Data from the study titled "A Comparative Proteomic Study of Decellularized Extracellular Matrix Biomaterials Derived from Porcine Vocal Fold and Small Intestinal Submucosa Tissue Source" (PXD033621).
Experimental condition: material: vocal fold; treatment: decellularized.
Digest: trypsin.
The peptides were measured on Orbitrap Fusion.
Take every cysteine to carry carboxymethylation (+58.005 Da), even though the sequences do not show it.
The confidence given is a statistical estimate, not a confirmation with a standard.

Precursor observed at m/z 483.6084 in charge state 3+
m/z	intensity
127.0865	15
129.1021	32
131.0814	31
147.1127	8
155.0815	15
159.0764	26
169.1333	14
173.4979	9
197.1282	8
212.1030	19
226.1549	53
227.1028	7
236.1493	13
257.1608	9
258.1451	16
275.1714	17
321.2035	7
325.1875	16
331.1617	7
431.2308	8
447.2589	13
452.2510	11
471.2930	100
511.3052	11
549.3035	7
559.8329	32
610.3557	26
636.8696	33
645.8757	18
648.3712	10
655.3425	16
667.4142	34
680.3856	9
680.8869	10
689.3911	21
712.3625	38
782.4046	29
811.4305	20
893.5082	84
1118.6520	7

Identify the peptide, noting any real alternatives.
ASATPKPEPVPVQK
Confidence in the match: confident
Could also be: n/a

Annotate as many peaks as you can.
129.1021 [y1-H2O]; 131.0814 [a2]; 147.1127 [y1]; 159.0764 [b2]; 169.1333 [int PV-CO]; 197.1282 [int PV]; 212.1030 [b3-H2O]; 226.1549 [int PK]; 227.1028 [int PE]; 236.1493 [y4²⁺]; 257.1608 [y2-H2O]; 258.1451 [y2-NH3]; 275.1714 [y2]; 325.1875 [int PVQ]; 331.1617 [b4]; 431.2308 [b9-H2O²⁺]; 447.2589 [y8²⁺]; 452.2510 [int PKPE]; 471.2930 [y4]; 511.3052 [y9²⁺]; 549.3035 [int PKPEP]; 559.8329 [y10²⁺]; 610.3557 [y11²⁺]; 636.8696 [y12-H2O²⁺]; 645.8757 [y12²⁺]; 648.3712 [int PKPEPV]; 667.4142 [y6]; 680.3856 [y13-H2O²⁺]; 680.8869 [y13-H2O²⁺+i]; 689.3911 [y13²⁺]; 782.4046 [b8]; 893.5082 [y8]; 1118.6520 [y10]